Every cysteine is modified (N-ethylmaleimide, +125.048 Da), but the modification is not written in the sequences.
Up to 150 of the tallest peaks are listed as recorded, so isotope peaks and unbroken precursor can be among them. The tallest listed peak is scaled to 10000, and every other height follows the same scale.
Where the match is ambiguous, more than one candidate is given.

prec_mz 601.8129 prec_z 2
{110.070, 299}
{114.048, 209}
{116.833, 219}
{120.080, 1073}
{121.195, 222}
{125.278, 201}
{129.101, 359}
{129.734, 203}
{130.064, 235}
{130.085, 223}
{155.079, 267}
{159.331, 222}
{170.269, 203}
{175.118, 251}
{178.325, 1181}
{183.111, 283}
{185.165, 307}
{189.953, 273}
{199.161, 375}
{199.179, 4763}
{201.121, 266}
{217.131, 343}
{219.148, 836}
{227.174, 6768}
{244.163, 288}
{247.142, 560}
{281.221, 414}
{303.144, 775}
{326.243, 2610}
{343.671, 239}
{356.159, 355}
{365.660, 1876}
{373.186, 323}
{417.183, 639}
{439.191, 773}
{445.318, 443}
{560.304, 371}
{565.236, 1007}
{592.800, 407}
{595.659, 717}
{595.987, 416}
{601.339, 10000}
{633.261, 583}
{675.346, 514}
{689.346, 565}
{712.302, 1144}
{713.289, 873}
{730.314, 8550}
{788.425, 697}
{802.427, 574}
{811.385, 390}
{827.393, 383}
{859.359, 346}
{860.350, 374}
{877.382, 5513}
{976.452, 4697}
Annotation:
303.144 y2
417.183 y3
633.261 y5
730.314 y6
365.660 y6²⁺
877.382 y7
439.191 y7²⁺
976.452 y8
227.174 b2
326.243 b3
712.302 y6-H2O
713.289 y6-NH3
860.350 y7-NH3
199.179 a2
219.148 int(VF-CO)
247.142 int(VF)
565.236 int(PSENH)
110.070 imm(H)
120.080 imm(F)
Peptide matches:
1) LLVFPSENHF	high
Formula: C58H83N13O15 | Mass error: -1.6 ppm | Explained intensity: 65% | Bond coverage: 6 of 9 | Observed mass: 1201.611 Da | Cleavage: one end was not made by the enzyme

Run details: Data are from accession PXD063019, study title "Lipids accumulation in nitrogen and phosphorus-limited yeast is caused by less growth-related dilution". The study's record names Yarrowia lipolytica and Rhodotorula toruloides. The protease used was trypsin. The method of fragmentation was HCD.